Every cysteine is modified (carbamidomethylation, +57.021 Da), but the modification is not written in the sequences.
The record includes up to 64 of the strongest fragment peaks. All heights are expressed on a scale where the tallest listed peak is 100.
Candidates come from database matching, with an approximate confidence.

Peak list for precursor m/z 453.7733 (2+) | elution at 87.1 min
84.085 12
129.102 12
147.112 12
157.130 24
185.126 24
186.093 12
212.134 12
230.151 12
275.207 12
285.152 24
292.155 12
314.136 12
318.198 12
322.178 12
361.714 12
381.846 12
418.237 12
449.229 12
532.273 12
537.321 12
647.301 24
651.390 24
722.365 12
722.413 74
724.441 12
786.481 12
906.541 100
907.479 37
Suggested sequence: AIANVYKK [99%]
Mods: none | Elemental formula: C42H71N11O11 | Monoisotopic mass: 905.5335 Da | Mass error: -1.5 ppm | Backbone bonds with an ion: 6 of 7 | Species: Helicobacter pylori | Stretches of unproven order: V5-Y6
Assignments:
129.102,y(1)-H2O
147.112,y(1)
157.130,a(2)
185.126,b(2)
275.207,y(2)
285.152,int(ANV)
361.714,y(6)++
418.237,y(7)++
537.321,y(4)
651.390,y(5)
722.413,y(6)
906.541,precursor

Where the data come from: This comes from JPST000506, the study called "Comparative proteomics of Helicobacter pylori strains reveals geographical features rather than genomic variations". Conditions of this sample: organism: Helicobacter pylori. Protein digestion was performed with trypsin.